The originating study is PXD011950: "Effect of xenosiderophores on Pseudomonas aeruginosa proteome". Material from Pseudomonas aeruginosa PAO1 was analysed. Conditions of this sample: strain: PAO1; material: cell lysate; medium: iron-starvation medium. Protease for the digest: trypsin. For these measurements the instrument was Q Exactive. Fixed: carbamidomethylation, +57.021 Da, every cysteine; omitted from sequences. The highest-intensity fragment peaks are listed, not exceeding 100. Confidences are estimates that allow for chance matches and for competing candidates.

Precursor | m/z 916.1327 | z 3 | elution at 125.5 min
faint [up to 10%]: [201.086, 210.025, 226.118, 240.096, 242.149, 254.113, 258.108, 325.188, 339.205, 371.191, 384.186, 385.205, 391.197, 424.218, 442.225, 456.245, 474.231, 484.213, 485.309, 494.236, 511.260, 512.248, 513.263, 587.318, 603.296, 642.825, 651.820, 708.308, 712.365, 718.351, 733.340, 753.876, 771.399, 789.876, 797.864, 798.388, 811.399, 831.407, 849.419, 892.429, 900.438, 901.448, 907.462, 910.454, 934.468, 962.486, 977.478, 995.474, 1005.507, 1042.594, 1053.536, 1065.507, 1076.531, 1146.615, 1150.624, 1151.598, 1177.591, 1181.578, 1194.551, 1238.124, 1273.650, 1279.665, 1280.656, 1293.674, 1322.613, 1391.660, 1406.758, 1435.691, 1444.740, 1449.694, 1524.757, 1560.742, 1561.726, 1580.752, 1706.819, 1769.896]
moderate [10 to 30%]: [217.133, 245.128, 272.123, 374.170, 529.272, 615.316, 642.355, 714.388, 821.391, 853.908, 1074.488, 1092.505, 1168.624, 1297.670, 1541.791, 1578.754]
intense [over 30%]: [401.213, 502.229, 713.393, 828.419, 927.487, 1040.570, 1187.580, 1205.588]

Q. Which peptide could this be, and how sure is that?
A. {"EAALGAQAHQDLPFEQLVDALQPER": "99%"}

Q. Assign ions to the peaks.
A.
y8 927.49
y7 828.42
b12 1205.59
y3 401.21
y6 713.39
y9 1040.57
internal PFEQ 502.23
b12-H2O 1187.58
y4 529.27
internal PFE 374.17
y5 642.36
b11 1092.51
y10 1168.62
y13 1541.79
b3 272.12
internal PF-CO 217.13
internal PF 245.13
b15 1578.75
y11 1297.67
b16^2+ 853.91
internal PFEQL 615.32
b11-H2O 1074.49
a12 1177.59
y12 1444.74
y21^2+ 1181.58
y10-NH3 1151.60
y3-NH3 384.19
b14 1449.69
b15^2+ 789.88
b17^2+ 910.45
y13^2+ 771.40
b2 201.09
internal QP 226.12
b16 1706.82
internal QL 242.15
b9 849.42
b3-H2O 254.11
y23^2+ 1273.65
internal HQDL 494.24
y10-H2O 1150.62
internal EQ 258.11
b10 977.48
y4-NH3 512.25
b17-H2O^2+ 901.45
internal EQ-H2O 240.10
b5-H2O 424.22
y4-H2O 511.26
b12^2+ 603.30
b15-H2O 1560.74
y11-NH3 1280.66
b13^2+ 651.82
y7-NH3 811.40
y11-H2O 1279.67
internal EQL 371.19
b6 513.26
internal QLVD 456.25
b5 442.23
b8 712.37
b4 385.21
b13-H2O^2+ 642.83
b15-NH3 1561.73
b9-H2O 831.41
y15 1769.90
y18^2+ 1053.54
y22^2+ 1238.12
y13-NH3 1524.76

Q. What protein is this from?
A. Probable non-ribosomal peptide synthetase (PA2402, Q9I179), residues 2893 to 2917.

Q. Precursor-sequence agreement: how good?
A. The computed m/z is 916.1313; the error is therefore +1.5 ppm.

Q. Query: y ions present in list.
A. y3, y4, y5, y6, y7, y8, y9, y10, y11, y12, y13, y15, y18, y21, y22 and y23.